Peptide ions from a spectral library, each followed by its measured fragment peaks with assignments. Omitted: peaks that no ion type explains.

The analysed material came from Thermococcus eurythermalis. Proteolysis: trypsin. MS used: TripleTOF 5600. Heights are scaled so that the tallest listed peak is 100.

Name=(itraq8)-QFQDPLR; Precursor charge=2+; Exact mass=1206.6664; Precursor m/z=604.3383
Ion m/z, abundance, ion
158.090, 2.8, y1-NH3
175.117, 23.1, y1
183.148, 4.7, int(PL-CO)
211.143, 3.1, int(PL)
271.175, 2.6, y2-NH3
288.203, 1.2, y2
305.212, 2.6, cleaved tag
367.245, 2.8, y3-H2O
368.229, 10.4, y3-NH3
385.254, 100.0, y3
405.274, 2.6, a1
433.268, 19.7, b1
483.259, 2.0, y4-NH3
500.285, 1.8, y4
552.337, 2.6, a2
580.337, 5.2, b2
611.308, 1.0, y5-NH3
628.342, 2.7, y5
708.391, 4.2, b3
775.410, 10.8, y6
806.399, 3.8, b4-NH3
823.421, 41.4, b4
903.468, 27.4, b5-NH3
1033.564, 1.5, b6
1207.672, 45.3, precursor
Confidence: 0.99

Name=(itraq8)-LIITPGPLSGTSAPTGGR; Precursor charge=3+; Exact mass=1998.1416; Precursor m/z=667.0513
Ion m/z, abundance, ion
127.085, 7.6, int(PG-CO)
155.080, 37.5, int(PG)
175.117, 12.0, y1
256.130, 9.2, int(TPG)
298.175, 10.1, int(PLS)
305.209, 28.9, cleaved tag
390.304, 17.4, a1
418.295, 100.0, b1
470.232, 23.4, y5-NH3
487.265, 53.4, y5
503.379, 11.4, a2
531.377, 91.7, b2
558.294, 20.0, y6
644.459, 52.1, b3
645.335, 28.2, y7
727.494, 26.7, b4-H2O
745.512, 25.7, b4
746.375, 12.4, y8
803.403, 35.9, y9
872.415, 20.7, y10-H2O
890.424, 39.6, y10
899.590, 35.3, b6
1003.516, 13.7, y11
1100.552, 10.6, y12
1157.575, 9.7, y13
1236.629, 7.6, y14-H2O
1254.643, 8.5, y14
Confidence: 0.99